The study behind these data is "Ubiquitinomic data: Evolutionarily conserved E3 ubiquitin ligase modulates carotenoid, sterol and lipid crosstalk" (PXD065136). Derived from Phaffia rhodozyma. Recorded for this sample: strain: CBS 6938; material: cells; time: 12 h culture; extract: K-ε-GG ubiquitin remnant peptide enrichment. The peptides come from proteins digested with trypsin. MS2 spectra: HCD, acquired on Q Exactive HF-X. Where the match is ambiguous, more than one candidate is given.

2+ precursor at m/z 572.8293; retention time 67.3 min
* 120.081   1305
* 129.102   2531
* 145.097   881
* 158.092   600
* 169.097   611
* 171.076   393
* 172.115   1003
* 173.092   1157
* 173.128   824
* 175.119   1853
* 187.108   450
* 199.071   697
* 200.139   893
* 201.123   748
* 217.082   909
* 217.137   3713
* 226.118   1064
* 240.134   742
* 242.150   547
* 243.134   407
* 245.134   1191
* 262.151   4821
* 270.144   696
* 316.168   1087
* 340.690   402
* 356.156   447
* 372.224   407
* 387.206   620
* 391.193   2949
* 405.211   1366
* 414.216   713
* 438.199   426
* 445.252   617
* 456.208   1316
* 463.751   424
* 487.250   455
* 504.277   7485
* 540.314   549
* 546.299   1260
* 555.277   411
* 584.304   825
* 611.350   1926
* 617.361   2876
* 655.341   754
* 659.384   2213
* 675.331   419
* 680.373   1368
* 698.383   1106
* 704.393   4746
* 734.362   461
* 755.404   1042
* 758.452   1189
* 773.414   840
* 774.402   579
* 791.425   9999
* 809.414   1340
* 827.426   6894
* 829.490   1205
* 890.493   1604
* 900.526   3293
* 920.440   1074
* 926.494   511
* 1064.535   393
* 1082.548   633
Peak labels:
175.119 → y1 +R
445.252 → y4 +GVN
546.299 → y5 +T
659.384 → y6 +L
758.452 → y7 +V
829.490 → y8 +A
900.526 → y9 +A
245.134 → b2 +MI
316.168 → b3 +A
387.206 → b4 +A
158.092 → y1-NH3
217.137 → a2
Leading candidate: MIAAVLTGVNR
P(correct): 99%
PTMs: none
Theoretical neutral mass: 1143.6434 Da
Intensity explained: 20%
Cleavages seen: 7 of 10
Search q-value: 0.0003
Species: Phaffia rhodozyma
Neutral mass: 1143.644 Da